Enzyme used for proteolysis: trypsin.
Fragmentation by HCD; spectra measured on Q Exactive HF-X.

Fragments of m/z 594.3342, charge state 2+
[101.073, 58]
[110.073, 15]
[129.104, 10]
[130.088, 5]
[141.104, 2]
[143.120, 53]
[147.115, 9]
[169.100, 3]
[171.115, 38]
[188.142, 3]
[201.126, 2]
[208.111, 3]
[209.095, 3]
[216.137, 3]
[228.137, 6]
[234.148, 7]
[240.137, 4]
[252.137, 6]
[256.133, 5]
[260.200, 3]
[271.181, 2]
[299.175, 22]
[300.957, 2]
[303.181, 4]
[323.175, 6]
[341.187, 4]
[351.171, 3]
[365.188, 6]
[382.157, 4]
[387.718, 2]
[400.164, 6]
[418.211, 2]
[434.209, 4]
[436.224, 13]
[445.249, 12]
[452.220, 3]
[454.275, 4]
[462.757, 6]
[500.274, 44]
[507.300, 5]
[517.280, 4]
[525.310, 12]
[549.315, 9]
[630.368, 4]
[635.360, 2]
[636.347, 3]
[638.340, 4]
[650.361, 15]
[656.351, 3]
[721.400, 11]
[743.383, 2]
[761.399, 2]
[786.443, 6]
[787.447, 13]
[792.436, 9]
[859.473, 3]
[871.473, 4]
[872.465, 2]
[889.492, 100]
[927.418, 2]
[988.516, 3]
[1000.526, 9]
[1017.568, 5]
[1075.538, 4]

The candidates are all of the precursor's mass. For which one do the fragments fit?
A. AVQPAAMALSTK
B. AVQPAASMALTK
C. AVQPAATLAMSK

Answer: C
Matched b and y ions: 8 for A, 8 for B and 12 for C.

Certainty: confident
Annotation: 889.492 y9; 101.073 imm. Q; 143.120 a2; 500.274 y10-H2O++; 171.115 b2; 299.175 b3; 650.361 y6; 436.224 y4; 445.249 y9++; 525.310 int(PAATLA); 721.400 y7; 129.104 y1-H2O; 1000.526 y10-NH3; 792.436 y8; 549.315 y5; 147.115 y1; 234.148 y2; 365.188 y3; 228.137 int(VQ); 130.088 y1-NH3; 240.137 int(PAA); 341.187 int(PAAT); 454.275 int(PAATL); 871.473 y9-H2O; 169.100 int(PA); 216.137 y2-H2O; 872.465 y9-NH3; 387.718 y8-H2O++; 141.104 int(PA-CO); 271.181 a3
Probably co-isolated: ISETQLVDGAR, charge 2, m/z 594.82; its peaks: 201.126 b2; 303.181 y3; 418.211 y4; 517.280 y5; 630.368 y6; 859.473 y8; 988.516 y9